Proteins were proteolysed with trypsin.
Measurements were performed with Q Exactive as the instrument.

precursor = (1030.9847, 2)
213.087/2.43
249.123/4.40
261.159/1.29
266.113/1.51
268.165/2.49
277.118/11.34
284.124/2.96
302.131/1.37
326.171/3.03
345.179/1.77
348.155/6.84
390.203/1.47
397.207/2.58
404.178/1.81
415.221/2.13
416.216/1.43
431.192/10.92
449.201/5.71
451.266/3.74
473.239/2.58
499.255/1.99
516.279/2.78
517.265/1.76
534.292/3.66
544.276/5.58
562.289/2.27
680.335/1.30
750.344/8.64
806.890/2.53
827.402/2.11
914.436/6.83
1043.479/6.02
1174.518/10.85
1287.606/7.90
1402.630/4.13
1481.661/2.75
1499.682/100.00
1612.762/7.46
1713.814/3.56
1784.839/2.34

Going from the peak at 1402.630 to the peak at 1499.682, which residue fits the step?
Here the gap is 97.052, a match for proline (P) with its residue mass of 97.053.

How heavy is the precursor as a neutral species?
Mass (neutral) 2059.955 Da, computed as (m/z − 1.00728) × 2.

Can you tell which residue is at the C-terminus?
Arginine (R)

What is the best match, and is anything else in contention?
FEATLPDIMESFNDLYR (99%)

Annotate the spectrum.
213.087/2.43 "PD internal"
249.123/4.40 "a2+"
261.159/1.29 "unknown"
266.113/1.51 "unknown"
268.165/2.49 "unknown"
277.118/11.34 "b2+"
284.124/2.96 "unknown"
302.131/1.37 "unknown"
326.171/3.03 "LPD internal"
345.179/1.77 "unknown"
348.155/6.84 "b3+"
390.203/1.47 "unknown"
397.207/2.58 "unknown"
404.178/1.81 "unknown"
415.221/2.13 "EATL internal"
416.216/1.43 "unknown"
431.192/10.92 "b4-H2O+"
449.201/5.71 "b4+"
451.266/3.74 "y3+"
473.239/2.58 "unknown"
499.255/1.99 "unknown"
516.279/2.78 "unknown"
517.265/1.76 "unknown"
534.292/3.66 "a5+"
544.276/5.58 "b5-H2O+"
562.289/2.27 "b5+"
680.335/1.30 "y5+"
750.344/8.64 "y12++"
806.890/2.53 "y13++"
827.402/2.11 "y6+"
914.436/6.83 "y7+"
1043.479/6.02 "y8+"
1174.518/10.85 "y9+"
1287.606/7.90 "y10+"
1402.630/4.13 "y11+"
1481.661/2.75 "y12-H2O+"
1499.682/100.00 "y12+"
1612.762/7.46 "y13+"
1713.814/3.56 "y14+"
1784.839/2.34 "y15+"

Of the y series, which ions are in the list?
y3, y5, y6, y7, y8, y9, y10, y11, y12, y13, y14 and y15.

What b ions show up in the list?
b2, b3, b4 and b5.

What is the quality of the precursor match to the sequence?
From the calculated m/z, 1030.9853, an error of -0.6 ppm follows.

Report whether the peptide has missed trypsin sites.
Count: 0.